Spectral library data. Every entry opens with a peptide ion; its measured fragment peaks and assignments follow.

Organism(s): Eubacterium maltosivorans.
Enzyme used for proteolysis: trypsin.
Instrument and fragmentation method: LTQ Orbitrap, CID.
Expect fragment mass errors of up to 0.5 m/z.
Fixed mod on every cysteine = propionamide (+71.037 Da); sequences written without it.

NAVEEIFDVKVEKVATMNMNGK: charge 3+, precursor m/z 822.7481
[656.31, 62] b6
[725.71, 81] y13++
[755.79, 77]
[761.49, 405] y20+++
[775.09, 117] y14++
[784.77, 101]
[786.67, 56]
[795.55, 337] y7
[796.35, 285]
[798.87, 94]
[801.48, 123]
[810.74, 167]
[811.53, 203]
[814.09, 62]
[866.39, 213] y8
[905.97, 311] y16++
[906.78, 228]
[921.92, 60]
[962.79, 280] y17++
[963.60, 74]
[965.45, 90] y9
[968.85, 59]
[970.46, 57]
[1017.98, 90]
[1026.50, 76]
[1027.62, 441]
[1066.35, 60] b19-H2O++
[1073.86, 70]
[1074.75, 126]
[1082.44, 96]
[1083.47, 130]
[1091.80, 1000] y19++
[1092.68, 306]
[1095.13, 67]
[1132.28, 70]
[1133.06, 130]
[1140.89, 316] y20++
[1141.73, 469]
[1170.16, 56]
[1374.87, 66]
Probability correct: 99%

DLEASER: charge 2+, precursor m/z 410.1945
[175.24, 27] y1
[201.08, 463] a2
[228.88, 468] b2
[287.16, 36]
[302.94, 46]
[304.24, 41] y2
[324.13, 29]
[340.05, 29] b3-H2O
[353.29, 25]
[358.00, 207] b3
[365.43, 66]
[372.55, 29]
[377.69, 37]
[378.49, 38]
[383.07, 45]
[387.32, 25]
[389.39, 37]
[391.27, 276] y3
[392.19, 71] y3 M+1
[393.27, 57]
[398.09, 65]
[399.07, 53]
[400.41, 26]
[401.25, 496] precursor-H2O++
[402.47, 26]
[404.04, 141]
[429.08, 67] b4
[462.26, 601] y4
[463.41, 47] y4 M+1
[479.81, 25]
[498.28, 31] b5-H2O
[501.74, 187]
[543.61, 25]
[573.20, 67] y5-H2O
[591.37, 1000] y5
[592.36, 31] y5 M+1
[593.37, 88]
[646.68, 31]
[647.46, 46]
[648.44, 29]
Probability correct: 99%